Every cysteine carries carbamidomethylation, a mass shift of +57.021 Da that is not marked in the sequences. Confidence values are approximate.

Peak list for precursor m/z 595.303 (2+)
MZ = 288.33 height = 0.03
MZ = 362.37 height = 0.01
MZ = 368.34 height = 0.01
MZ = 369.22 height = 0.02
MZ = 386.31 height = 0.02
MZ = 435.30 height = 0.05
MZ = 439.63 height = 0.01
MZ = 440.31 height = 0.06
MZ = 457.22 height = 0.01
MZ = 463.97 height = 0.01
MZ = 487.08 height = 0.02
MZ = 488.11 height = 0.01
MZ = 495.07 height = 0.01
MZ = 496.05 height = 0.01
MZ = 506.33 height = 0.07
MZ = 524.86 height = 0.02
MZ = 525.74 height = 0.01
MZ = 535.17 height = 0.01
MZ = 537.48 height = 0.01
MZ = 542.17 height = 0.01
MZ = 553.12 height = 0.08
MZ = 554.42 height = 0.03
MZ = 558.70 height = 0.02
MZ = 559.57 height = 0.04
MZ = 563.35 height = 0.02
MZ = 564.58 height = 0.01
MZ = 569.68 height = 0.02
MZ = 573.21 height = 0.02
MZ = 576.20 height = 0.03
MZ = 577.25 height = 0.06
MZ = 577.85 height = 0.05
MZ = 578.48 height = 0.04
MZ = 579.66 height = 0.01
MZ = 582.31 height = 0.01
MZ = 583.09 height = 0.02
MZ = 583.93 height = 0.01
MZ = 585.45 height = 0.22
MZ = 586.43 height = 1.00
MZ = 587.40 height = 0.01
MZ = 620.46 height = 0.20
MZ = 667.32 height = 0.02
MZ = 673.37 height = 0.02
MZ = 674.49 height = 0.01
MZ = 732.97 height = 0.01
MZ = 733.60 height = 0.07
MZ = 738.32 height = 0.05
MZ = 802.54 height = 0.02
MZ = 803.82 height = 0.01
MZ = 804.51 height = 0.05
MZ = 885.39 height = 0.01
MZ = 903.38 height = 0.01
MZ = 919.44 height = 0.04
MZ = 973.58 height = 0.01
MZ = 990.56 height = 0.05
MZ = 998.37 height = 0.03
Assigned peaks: {"288.33": "y2+", "435.30": "y3+", "506.33": "y4+", "620.46": "y5+", "733.60": "y6+", "804.51": "y7+", "919.44": "y8+", "990.56": "y9+", "440.31": "b5-NH3+", "738.32": "b8-NH3+", "586.43": "precursor-H2O++"}
Proposed sequence: QAADALNAM(+15.99)IR 99%
Explained intensity: 61%; Cleavages seen: 8 of 10; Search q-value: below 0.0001; Measured neutral mass: 1188.591 Da

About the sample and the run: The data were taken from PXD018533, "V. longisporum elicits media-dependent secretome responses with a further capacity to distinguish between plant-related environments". Sample organism: Verticillium longisporum. The study compares the secreted proteins (exoproteome) of the vascular plant pathogen Verticillium longisporum grown in different media, including non-plant media, pectin-rich simulated xylem medium and xylem sap extracted from Brassica napus. Pre-grown mycelium was shifted into each medium for four days, and supernatant proteins were analysed by gel-based label-free LC-MS/MS. Sample conditions: strain: Vl43; material: culture supernatant (exoproteome); medium: simulated xylem medium; time: 4 days in test medium after 4 days pre-culture. The peptides come from proteins digested with trypsin. Fragmentation was carried out by CID, with LTQ Orbitrap Velos as the instrument. Expect fragment mass errors of up to 0.5 m/z.